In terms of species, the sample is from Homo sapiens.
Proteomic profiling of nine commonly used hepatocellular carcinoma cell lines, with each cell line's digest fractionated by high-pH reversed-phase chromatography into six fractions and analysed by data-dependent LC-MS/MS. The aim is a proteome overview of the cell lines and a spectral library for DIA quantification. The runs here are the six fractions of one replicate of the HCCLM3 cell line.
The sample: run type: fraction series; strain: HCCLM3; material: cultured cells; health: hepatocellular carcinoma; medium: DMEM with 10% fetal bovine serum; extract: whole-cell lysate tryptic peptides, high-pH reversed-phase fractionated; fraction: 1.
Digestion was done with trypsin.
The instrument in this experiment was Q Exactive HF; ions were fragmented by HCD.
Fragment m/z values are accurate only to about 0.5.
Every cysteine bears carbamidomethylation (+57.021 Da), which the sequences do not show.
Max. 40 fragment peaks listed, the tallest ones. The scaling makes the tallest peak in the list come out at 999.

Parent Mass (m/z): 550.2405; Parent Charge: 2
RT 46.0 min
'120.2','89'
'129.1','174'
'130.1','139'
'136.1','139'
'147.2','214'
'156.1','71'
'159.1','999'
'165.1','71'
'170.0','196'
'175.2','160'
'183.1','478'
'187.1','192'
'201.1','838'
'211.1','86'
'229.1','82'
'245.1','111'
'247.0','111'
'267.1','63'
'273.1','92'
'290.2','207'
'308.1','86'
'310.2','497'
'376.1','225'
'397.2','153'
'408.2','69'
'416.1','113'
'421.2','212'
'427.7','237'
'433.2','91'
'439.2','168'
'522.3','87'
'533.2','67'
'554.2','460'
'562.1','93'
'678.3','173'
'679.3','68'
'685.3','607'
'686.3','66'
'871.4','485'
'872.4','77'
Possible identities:
#1 EVWMDEYK (very high, 99%)
Mods: none; Mass error: -2.5 ppm; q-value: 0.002; Measured neutral mass: 1098.466 Da
Matched peaks:
ion	m/z
y1-H2O	129.1
imm(Y)	136.1
y1	147.2
imm(W)	159.1
a2	201.1
b2-H2O	211.1
b2	229.1
y2	310.2
b3-H2O	397.2
y3-H2O	421.2
y3	439.2
y4	554.2
y5	685.3
y5 isotope	686.3
y6	871.4
y6 isotope	872.4